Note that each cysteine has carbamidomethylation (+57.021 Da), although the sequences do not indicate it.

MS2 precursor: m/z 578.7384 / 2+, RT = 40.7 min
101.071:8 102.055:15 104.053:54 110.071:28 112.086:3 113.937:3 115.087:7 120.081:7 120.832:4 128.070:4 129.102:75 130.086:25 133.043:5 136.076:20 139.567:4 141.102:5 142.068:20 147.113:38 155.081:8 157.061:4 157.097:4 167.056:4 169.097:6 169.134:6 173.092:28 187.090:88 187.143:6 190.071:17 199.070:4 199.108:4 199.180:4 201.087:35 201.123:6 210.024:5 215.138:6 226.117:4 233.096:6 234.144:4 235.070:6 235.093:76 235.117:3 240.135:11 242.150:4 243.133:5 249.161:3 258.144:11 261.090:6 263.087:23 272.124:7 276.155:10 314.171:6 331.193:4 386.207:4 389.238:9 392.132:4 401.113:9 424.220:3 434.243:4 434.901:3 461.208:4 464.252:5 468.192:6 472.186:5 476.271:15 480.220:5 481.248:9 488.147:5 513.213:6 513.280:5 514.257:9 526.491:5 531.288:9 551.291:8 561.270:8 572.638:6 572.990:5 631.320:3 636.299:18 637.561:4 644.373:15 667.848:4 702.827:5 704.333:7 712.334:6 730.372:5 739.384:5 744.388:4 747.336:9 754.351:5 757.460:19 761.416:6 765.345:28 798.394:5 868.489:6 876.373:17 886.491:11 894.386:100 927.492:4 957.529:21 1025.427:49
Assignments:
mz,ion
147.113,y(1) +K
276.155,y(2) +E
389.238,y(3) +L
476.271,y(4) +S
636.299,y(5) +C
765.345,y(6) +E
894.386,y(7) +E
1025.427,y(8) +M
513.213,y(8)²⁺
263.087,b(2) +MM
392.132,b(3) +E
129.102,y(1)-H2O
130.086,y(1)-NH3
258.144,y(2)-H2O
747.336,y(6)-H2O
876.373,y(7)-H2O
235.093,a(2)
102.055,E immonium
104.053,M immonium
133.043,C(cam) immonium
Peptide matches:
1. MMEECSLEK | near certain
PTMs: only the fixed ones; Elemental formula: C45H77N11O18S3; Calculated monoisotopic mass: 1155.4610 Da; Mass error: +1.1 ppm; Share of listed intensity explained: 47%; Backbone bonds with an ion: 8 of 8; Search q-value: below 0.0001; Source protein: Voltage-dependent R-type calcium channel subunit alpha-1E (CACNA1E, Q15878); Neutral mass: 1155.462 Da; Residues the ladder does not order: none
Another precursor seems to contribute: AEAELLQQQK (2+, m/z 579.31): b(2) 201.087, b(3) 272.124, y(4) 531.288, y(5) 644.373, y(6) 757.460, y(8) 957.529

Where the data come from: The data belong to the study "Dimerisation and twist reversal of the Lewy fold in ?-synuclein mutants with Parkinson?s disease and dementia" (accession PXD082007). The sample material stems from Homo sapiens. Conditions of this sample: material: brain; extract: sarkosyl-insoluble fraction; clinical group: Parkinson's disease; method: label-free LC-MS/MS, Q Exactive Plus. Proteins were subjected to digestion with trypsin. Fragmentation: HCD.